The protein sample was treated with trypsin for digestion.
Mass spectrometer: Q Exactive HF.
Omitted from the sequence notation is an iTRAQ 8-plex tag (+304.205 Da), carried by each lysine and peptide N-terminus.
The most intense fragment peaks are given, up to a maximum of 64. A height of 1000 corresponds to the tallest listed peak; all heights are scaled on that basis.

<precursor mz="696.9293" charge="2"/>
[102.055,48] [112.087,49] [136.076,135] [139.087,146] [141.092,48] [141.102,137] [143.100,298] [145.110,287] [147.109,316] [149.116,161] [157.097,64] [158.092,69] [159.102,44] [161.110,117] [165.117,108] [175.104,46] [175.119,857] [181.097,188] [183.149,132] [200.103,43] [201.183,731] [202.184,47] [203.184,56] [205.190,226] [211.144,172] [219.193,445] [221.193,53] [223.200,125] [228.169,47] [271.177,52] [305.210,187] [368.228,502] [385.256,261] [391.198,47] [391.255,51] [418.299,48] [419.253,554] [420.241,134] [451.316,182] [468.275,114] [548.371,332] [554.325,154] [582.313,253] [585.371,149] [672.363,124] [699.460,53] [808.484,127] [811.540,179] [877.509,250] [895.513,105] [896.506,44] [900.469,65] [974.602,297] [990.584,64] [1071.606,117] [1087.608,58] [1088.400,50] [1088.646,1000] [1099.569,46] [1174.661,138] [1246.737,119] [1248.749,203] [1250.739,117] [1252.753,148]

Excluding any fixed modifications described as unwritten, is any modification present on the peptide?
No modifications to list.

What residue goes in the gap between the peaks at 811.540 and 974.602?
For a gap of 163.062, the match is tyrosine (Y), with residue mass 163.063.

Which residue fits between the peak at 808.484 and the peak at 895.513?
gap=87.029; residue=serine (S); residue mass=87.032

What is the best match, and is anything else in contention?
NYLLSLPLR (prob. 99%)

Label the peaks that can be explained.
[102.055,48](?) [112.087,49](imm. R-NH3) [136.076,135](imm. Y) [139.087,146](?) [141.092,48](?) [141.102,137](?) [143.100,298](?) [145.110,287](?) [147.109,316](?) [149.116,161](?) [157.097,64](?) [158.092,69](y1-NH3) [159.102,44](?) [161.110,117](?) [165.117,108](?) [175.104,46](?) [175.119,857](y1) [181.097,188](?) [183.149,132](int(LP-CO)) [200.103,43](?) [201.183,731](?) [202.184,47](?) [203.184,56](?) [205.190,226](?) [211.144,172](int(LP)) [219.193,445](?) [221.193,53](?) [223.200,125](?) [228.169,47](?) [271.177,52](y2-NH3) [305.210,187](tag ion) [368.228,502](y3-NH3) [385.256,261](y3) [391.198,47](?) [391.255,51](a1) [418.299,48](?) [419.253,554](b1) [420.241,134](?) [451.316,182](?) [468.275,114](?) [548.371,332](?) [554.325,154](a2) [582.313,253](b2) [585.371,149](y5) [672.363,124](?) [699.460,53](?) [808.484,127](b4) [811.540,179](y7) [877.509,250](b5-H2O) [895.513,105](b5) [896.506,44](?) [900.469,65](?) [974.602,297](y8) [990.584,64](b6-H2O) [1071.606,117](?) [1087.608,58](?) [1088.400,50](?) [1088.646,1000](?) [1099.569,46](?) [1174.661,138](?) [1246.737,119](?) [1248.749,203](?) [1250.739,117](?) [1252.753,148](?)

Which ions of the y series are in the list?
y1, y3, y5, y7 and y8.

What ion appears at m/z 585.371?
m/z 585.371 is labelled y5, which refers to the last 5 residues (SLPLR), charge 1+.